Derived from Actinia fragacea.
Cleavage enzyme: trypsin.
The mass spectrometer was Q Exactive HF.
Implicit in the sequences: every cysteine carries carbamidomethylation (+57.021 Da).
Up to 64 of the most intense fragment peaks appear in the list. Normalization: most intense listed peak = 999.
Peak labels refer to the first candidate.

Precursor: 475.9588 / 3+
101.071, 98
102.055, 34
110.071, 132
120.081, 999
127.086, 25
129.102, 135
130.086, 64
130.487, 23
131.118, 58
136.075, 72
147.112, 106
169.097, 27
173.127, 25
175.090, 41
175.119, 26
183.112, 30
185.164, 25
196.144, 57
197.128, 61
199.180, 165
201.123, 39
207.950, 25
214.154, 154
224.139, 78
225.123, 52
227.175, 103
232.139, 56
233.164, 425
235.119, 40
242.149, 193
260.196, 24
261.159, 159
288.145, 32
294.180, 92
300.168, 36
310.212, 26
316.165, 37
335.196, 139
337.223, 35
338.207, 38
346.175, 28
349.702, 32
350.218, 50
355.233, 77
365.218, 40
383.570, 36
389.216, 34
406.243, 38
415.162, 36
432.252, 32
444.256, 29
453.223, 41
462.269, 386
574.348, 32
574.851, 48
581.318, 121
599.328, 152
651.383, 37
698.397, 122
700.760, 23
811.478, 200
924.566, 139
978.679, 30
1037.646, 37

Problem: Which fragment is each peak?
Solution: 101.071 (Imm-Q), 110.071 (Imm-H), 120.081 (Imm-F), 129.102 (y1-H2O), 130.086 (y1-NH3), 147.112 (y1), 169.097 (int. PA), 183.112 (y3^2), 199.180 (int. LI-CO), 214.154 (int. LQ-CO), 227.175 (int. LI), 233.164 (a2), 235.119 (int. HP), 242.149 (int. LQ), 261.159 (b2), 294.180 (y2), 300.168 (y5^2), 316.165 (int. PAF), 349.702 (y6^2), 350.218 (int. LVH), 355.233 (int. LQL), 365.218 (y3), 389.216 (b3), 406.243 (y7^2), 444.256 (y4-H2O), 453.223 (int. HPAF), 462.269 (y4), 599.328 (y5), 698.397 (y6), 811.478 (y7), 924.566 (y8), 1037.646 (y9)

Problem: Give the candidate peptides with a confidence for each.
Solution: FLQLILVHPAFK (prob. 99%)

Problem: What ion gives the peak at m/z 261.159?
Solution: The ion b2 gives the peak at m/z 261.159; it corresponds to the first 2 residues (FL), charge 1+.

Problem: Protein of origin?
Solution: Sorting nexin-5-like (LOC116303291, A0A6P8IP58, Actinia tenebrosa), residues 112 to 123.